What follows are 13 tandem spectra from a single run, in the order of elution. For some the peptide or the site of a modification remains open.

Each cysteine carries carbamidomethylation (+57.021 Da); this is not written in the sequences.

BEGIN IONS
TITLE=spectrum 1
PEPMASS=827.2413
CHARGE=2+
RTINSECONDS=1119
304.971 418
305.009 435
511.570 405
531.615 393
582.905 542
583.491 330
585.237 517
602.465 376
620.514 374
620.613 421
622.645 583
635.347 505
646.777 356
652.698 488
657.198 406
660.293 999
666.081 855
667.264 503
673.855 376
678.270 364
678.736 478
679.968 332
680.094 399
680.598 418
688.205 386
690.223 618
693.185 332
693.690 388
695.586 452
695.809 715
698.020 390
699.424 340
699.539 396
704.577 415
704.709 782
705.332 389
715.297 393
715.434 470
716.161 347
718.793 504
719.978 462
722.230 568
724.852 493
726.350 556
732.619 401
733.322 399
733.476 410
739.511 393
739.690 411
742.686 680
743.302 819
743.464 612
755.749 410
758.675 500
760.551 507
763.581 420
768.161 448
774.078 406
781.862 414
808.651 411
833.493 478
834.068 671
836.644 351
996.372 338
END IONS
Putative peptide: no peptide assigned

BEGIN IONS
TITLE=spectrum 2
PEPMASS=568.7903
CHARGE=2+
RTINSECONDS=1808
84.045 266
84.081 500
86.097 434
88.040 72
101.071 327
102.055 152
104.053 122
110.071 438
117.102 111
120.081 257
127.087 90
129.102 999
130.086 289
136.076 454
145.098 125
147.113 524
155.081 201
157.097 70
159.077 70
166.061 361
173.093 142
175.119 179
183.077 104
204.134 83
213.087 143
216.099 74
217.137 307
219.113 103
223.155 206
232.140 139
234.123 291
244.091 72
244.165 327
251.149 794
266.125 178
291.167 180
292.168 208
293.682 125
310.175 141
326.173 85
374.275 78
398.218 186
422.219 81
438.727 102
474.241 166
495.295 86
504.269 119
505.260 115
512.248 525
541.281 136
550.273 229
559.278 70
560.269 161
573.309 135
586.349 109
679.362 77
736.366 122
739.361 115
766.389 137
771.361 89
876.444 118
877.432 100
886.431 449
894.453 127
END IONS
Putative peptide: LHFEDGKYK
Reliability: probable
Mods: none
Error: -0.1 ppm
Backbone bonds with an ion: 6 of 8
Stretches of unproven order: E4-D5, G6-K7
Assignments: 84.045 is immonium E-H2O, 84.081 is immonium K-NH3, 86.097 is immonium L/I, 88.040 is immonium D, 102.055 is immonium E, 110.071 is immonium H, 120.081 is immonium F, 129.102 is y1-H2O, 130.086 is y1-NH3, 136.076 is immonium Y, 147.113 is y1, 223.155 is a2, 251.149 is b2, 292.168 is y2-H2O, 310.175 is y2, 398.218 is b3, 495.295 is y4, 512.248 is y8^2, 739.361 is y6, 886.431 is y7

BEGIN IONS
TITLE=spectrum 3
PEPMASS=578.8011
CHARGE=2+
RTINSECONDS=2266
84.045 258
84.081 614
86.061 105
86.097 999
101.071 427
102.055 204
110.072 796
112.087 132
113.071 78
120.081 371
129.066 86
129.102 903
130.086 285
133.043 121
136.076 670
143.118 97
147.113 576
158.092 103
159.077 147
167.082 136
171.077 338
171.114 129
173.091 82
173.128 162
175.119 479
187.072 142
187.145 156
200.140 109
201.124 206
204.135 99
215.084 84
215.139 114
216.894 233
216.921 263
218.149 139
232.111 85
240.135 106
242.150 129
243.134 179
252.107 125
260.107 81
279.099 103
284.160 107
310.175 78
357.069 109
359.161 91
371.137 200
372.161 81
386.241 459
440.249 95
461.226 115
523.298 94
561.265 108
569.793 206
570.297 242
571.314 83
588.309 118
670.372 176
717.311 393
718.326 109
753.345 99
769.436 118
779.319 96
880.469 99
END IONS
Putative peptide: QMQVFHPAAK
Reliability: confident
Mods: none
Error: +1.5 ppm
Backbone bonds with an ion: 7 of 9
Stretches of unproven order: Q1-M2, P7-A8
Assignments: 84.045 is immonium Q-NH3, 84.081 is immonium K-NH3, 101.071 is a1, 110.072 is immonium H, 120.081 is immonium F, 129.102 is y1-H2O, 130.086 is y1-NH3, 147.113 is y1, 200.140 is y2-H2O, 201.124 is y2-NH3, 218.149 is y2, 232.111 is a2, 240.135 is int PAA, 260.107 is b2, 371.137 is b3-NH3, 386.241 is y4, 461.226 is b8-H2O^2, 523.298 is y5, 569.793 is p-H2O^2, 570.297 is p-H2O^2+i, 670.372 is y6, 753.345 is b6-H2O, 769.436 is y7, 880.469 is y8-NH3

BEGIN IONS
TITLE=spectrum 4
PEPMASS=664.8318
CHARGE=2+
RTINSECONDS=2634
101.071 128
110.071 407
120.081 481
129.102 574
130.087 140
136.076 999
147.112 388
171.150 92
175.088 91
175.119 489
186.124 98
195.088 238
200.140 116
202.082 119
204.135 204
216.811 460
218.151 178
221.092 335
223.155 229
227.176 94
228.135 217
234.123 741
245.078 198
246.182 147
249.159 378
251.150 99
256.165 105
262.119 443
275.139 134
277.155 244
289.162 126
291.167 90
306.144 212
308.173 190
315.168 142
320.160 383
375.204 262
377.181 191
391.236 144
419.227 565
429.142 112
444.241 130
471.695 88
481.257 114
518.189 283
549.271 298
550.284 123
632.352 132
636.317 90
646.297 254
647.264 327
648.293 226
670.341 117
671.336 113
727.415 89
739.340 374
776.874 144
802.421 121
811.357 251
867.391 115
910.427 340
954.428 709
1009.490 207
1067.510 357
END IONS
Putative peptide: YGVVVYDQNSGK
Reliability: probable
Mods: none
Error: +6.2 ppm
Backbone bonds with an ion: 8 of 11
Stretches of unproven order: Y1-G2, D7-N9
Assignments: 101.071 is immonium Q, 129.102 is y1-H2O, 130.087 is y1-NH3, 136.076 is immonium Y, 147.112 is y1, 186.124 is y2-H2O, 204.135 is y2, 221.092 is b2, 256.165 is int GVV, 291.167 is y3, 320.160 is b3, 391.236 is a4, 419.227 is b4, 648.293 is y6, 811.357 is y7, 910.427 is y8, 1009.490 is y9
Looks chimeric with: NFISQGTYENR, 2+, precursor 664.82. Ions: 175.119 is y1, 262.119 is b2, 289.162 is y2, 375.204 is b3, 739.340 is y6, 867.391 is y7, 954.428 is y8, 1067.510 is y9

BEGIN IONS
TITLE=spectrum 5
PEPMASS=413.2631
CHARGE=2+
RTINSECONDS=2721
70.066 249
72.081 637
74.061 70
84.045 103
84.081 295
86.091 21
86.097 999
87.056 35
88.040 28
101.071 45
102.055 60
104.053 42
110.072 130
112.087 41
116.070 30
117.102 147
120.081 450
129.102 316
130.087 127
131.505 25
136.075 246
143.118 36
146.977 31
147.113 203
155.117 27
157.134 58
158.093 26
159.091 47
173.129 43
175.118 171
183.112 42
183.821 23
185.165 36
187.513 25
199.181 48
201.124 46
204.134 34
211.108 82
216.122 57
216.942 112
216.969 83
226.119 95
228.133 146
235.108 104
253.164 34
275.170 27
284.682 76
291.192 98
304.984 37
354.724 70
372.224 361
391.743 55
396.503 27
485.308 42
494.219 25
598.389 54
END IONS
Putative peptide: VQLLPQK
Reliability: likely
Assignments: 70.066 is immonium P, 72.081 is immonium V, 84.045 is immonium Q-NH3, 84.081 is immonium K-NH3, 86.097 is immonium L/I, 101.071 is immonium Q, 129.102 is y1-H2O, 130.087 is y1-NH3, 147.113 is y1, 211.108 is b2-NH3, 226.119 is int PQ, 228.133 is b2, 275.170 is y2, 372.224 is y3, 485.308 is y4, 598.389 is y5

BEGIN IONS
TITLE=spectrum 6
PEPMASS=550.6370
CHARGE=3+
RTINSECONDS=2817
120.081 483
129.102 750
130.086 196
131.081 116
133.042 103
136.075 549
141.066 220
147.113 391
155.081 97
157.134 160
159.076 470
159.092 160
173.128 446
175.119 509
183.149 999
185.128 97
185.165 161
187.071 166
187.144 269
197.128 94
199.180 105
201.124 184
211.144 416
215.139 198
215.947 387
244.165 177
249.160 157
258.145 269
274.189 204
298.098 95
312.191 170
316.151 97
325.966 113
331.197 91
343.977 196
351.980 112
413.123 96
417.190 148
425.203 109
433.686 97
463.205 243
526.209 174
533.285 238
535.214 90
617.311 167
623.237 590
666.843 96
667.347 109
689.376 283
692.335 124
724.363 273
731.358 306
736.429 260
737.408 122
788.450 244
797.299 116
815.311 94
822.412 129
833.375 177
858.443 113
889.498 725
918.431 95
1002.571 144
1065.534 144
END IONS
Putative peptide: TGVLTINSQPHVNAAK
Reliability: possible
Assignments: 129.102 is y1-H2O, 130.086 is y1-NH3, 131.081 is a2, 141.066 is b2-H2O, 147.113 is y1, 159.076 is b2, 201.124 is y2-NH3, 258.145 is b3, 737.408 is y14-H2O^2, 1065.534 is y10

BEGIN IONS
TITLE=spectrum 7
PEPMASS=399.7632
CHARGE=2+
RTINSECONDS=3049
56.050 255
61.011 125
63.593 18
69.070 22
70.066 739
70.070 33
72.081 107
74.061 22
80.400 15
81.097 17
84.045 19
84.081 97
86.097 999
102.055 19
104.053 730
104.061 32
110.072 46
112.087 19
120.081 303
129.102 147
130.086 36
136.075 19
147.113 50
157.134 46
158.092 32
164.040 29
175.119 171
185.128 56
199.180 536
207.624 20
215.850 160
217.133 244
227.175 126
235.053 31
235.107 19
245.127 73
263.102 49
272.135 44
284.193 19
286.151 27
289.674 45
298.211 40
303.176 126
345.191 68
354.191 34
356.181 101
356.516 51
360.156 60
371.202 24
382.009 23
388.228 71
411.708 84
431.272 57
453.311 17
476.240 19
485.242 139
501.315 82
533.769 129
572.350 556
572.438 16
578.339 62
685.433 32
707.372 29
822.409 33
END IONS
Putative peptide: none found

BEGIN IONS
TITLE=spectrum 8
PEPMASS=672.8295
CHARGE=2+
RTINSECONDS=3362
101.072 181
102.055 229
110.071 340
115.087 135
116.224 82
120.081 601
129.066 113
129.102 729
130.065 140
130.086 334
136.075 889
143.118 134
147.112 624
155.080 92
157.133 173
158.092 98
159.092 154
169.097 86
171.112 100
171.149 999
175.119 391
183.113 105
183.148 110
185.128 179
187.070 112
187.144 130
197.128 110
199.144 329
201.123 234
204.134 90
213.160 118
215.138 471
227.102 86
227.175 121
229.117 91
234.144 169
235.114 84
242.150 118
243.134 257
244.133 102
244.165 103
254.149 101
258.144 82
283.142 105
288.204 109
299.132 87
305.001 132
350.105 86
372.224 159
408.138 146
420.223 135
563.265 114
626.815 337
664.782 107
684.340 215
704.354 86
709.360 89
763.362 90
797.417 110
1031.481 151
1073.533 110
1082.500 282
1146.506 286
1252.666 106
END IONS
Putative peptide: VVDSM(ox)ITYSWK
Reliability: probable
Mods: oxidation on M5
Error: +1.0 ppm
Backbone bonds with an ion: 6 of 10
Stretches of unproven order: S4-M5, T7-Y8, S9-W10
Assignments: 129.102 is y1-H2O, 130.086 is y1-NH3, 136.075 is immonium Y, 147.112 is y1, 159.092 is immonium W, 171.149 is a2, 199.144 is b2, 420.223 is y3, 684.340 is y5, 797.417 is y6, 1031.481 is y8, 1146.506 is y9

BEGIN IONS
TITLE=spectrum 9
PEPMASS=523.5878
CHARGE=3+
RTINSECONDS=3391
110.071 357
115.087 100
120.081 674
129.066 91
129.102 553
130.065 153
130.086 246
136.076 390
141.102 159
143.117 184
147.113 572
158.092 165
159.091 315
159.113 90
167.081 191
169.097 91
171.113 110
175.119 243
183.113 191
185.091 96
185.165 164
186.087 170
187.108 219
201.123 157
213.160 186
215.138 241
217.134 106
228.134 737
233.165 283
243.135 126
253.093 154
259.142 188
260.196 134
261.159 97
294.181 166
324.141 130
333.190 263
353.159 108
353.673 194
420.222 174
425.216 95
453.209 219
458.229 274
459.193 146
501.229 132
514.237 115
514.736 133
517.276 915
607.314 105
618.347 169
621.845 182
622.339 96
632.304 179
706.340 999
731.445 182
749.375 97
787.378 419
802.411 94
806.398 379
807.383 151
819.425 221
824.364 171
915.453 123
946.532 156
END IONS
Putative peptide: IWHDNTGLDPSWK
Reliability: probable
Mods: none
Error: -0.2 ppm
Backbone bonds with an ion: 7 of 12
Stretches of unproven order: I1-T6
Assignments: 110.071 is immonium H, 129.102 is y1-H2O, 130.086 is y1-NH3, 147.113 is y1, 159.091 is immonium W, 259.142 is y4^2, 333.190 is y2, 420.222 is y3, 517.276 is y4, 632.304 is y5, 802.411 is y7, 824.364 is b7

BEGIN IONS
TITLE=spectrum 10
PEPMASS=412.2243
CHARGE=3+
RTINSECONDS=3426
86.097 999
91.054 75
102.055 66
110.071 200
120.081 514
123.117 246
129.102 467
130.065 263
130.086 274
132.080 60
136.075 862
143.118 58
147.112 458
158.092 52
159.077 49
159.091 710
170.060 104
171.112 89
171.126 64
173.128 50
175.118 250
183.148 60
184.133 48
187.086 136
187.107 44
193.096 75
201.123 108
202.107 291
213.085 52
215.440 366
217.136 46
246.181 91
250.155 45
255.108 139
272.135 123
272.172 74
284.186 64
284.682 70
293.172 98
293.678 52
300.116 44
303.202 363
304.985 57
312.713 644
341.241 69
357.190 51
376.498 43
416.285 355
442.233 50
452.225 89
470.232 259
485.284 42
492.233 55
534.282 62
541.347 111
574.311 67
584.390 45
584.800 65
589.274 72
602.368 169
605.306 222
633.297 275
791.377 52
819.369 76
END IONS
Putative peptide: DRPTYWLGVK
Reliability: confident
Mods: none
Error: +0.4 ppm
Backbone bonds with an ion: 7 of 9
Stretches of unproven order: D1-R2, P3-T4
Assignments: 86.097 is immonium L/I, 129.102 is y1-H2O, 130.086 is y1-NH3, 136.075 is immonium Y, 143.118 is int LG-CO, 147.112 is y1, 159.091 is immonium W, 171.112 is int LG, 246.181 is y2, 255.108 is b2-NH3, 272.135 is b2, 293.172 is y5-NH3^2, 303.202 is y3, 357.190 is int WLG, 416.285 is y4, 452.225 is b4-H2O, 470.232 is b4, 602.368 is y5, 605.306 is a5, 633.297 is b5, 791.377 is a6, 819.369 is b6

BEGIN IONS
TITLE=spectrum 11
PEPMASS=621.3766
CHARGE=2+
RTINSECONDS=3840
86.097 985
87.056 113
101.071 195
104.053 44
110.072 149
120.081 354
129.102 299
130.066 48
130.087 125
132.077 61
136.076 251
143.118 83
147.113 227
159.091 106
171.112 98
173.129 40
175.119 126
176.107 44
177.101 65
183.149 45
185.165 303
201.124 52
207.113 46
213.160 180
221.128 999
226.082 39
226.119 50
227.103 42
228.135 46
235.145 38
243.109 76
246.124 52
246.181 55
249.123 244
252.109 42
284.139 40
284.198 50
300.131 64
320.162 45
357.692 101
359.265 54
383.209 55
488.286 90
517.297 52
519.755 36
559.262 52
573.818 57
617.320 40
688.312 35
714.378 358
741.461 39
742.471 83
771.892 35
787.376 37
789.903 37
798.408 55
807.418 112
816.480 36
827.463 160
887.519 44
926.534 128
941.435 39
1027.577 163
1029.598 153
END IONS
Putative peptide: unidentified
Some peaks fit a peptide that may have been co-isolated: TFAYTNHTVLPEALER, 3+, precursor 621.32. Ions: 175.119 is y1, 249.123 is b2, 320.162 is b3, 488.286 is y4, 714.378 is y6, 827.463 is y7, 926.534 is y8, 1027.577 is y9

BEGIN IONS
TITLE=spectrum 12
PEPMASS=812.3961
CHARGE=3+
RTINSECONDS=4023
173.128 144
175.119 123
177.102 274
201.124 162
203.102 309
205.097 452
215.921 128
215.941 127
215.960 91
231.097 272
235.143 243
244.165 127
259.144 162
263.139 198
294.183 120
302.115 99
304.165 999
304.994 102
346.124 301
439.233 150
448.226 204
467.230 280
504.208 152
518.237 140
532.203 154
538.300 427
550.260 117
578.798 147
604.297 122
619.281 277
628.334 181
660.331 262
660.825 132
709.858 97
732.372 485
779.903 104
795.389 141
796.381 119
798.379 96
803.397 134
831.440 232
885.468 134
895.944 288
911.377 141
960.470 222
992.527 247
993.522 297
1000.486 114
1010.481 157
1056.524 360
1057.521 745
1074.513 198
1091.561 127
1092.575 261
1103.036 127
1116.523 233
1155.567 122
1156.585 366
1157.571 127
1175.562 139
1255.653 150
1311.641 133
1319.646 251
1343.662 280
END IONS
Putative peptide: none found

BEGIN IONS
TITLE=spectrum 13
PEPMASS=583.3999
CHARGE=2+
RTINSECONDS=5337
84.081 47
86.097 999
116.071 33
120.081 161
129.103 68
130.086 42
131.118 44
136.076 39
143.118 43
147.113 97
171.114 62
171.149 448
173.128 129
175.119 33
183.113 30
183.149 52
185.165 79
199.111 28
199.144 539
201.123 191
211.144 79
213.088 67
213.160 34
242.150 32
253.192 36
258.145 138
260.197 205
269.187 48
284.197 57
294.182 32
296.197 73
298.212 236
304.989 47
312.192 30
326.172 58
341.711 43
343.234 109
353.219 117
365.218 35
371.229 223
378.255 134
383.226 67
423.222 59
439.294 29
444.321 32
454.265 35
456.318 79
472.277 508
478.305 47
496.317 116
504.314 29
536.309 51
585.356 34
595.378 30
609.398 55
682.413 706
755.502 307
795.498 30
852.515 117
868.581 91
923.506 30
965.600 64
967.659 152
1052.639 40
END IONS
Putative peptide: VVVLPTIALIK
Reliability: probable
Mods: none
Error: +0.6 ppm
Backbone bonds with an ion: 7 of 10
Stretches of unproven order: P5-T6, A8-L9
Assignments: 84.081 is immonium K-NH3, 86.097 is immonium L/I, 129.103 is y1-H2O, 130.086 is y1-NH3, 147.113 is y1, 171.149 is a2, 183.149 is int LP-CO, 185.165 is int VL-CO, 199.144 is b2, 211.144 is int LP, 213.160 is int VL, 260.197 is y2, 294.182 is int LPT-H2O, 298.212 is b3, 312.192 is int LPT, 378.255 is y7^2, 383.226 is int PTIA, 444.321 is y4, 496.317 is int PTIAL, 609.398 is b6, 755.502 is y7, 868.581 is y8, 967.659 is y9

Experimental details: Peptides were produced with trypsin as the protease. The instrument was Q Exactive HF-X, and the fragmentation method was HCD.